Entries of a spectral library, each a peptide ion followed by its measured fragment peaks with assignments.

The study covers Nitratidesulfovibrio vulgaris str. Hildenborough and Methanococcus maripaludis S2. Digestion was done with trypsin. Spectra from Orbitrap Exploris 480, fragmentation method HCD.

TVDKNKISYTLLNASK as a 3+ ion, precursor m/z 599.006
102.055:79
110.071:110
120.081:101
129.102:596 y1-H2O
130.087:81 y1-NH3
136.076:159 immonium Y
147.113:144 y1
173.129:999 a2
201.124:258 b2
223.109:90
226.119:71
234.146:79 y2
244.129:80 internal-DK
364.228:160
386.243:130
400.239:80 b7++
419.227:155 y4
486.217:75
532.308:270 y5
565.320:71 y15+++
571.301:104
581.355:75
590.283:91
593.000:92 precursor-H2O+++
615.327:95
645.396:184 y6
671.866:108
686.382:160 b6
727.449:363
728.428:102 y7-H2O
740.435:70 y13++
746.442:334 y7
784.957:98
789.435:97 y14-NH3++
797.946:417 y14++
849.446:113
856.495:78
909.505:132 y8
996.538:440 y9
1109.609:98 y10
Conf.: 99%

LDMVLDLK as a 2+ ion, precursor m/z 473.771
104.053:89 immonium M
120.081:860
129.103:68 y1-H2O
130.087:36 y1-NH3
147.113:110 y1
157.134:56
183.113:70
185.129:34
191.119:999
201.124:132 a2
203.122:40
211.145:67
215.140:43
219.114:473
229.119:157 b2
231.117:35
246.182:100
260.198:146 y2
290.151:124
298.178:75
301.188:99
310.214:62
328.187:49 internal-VLD
346.145:58 internal-DMV
360.158:42 b3
375.226:66 y3
397.246:54
454.307:31
456.322:328
459.229:70 b4
482.297:46
488.310:141 y4
543.352:297
558.271:39
581.370:53
587.379:117 y5
656.437:320
718.419:262 y6
727.474:818
833.448:258 y7
Conf.: 99%